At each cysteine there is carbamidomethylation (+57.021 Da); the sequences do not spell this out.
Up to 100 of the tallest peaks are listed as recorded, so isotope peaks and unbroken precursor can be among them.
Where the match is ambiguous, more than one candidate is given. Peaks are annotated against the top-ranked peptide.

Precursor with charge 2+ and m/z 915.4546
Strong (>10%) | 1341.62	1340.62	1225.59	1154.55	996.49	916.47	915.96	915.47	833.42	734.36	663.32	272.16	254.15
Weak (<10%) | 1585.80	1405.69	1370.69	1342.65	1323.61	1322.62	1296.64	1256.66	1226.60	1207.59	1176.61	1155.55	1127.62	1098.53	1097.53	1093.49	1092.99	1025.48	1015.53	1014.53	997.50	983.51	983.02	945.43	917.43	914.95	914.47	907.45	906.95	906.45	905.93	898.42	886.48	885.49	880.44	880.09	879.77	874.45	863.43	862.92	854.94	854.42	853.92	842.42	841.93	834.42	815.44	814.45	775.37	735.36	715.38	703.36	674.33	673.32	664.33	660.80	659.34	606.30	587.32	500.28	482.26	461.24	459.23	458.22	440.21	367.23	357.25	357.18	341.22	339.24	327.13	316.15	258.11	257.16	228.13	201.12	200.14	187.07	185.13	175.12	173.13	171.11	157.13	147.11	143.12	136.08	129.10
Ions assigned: -
Peptide candidates: unknown
Observed mass: 1828.895 Da

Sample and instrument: The digesting enzyme was trypsin. The instrument was Q Exactive, and the fragmentation method was HCD.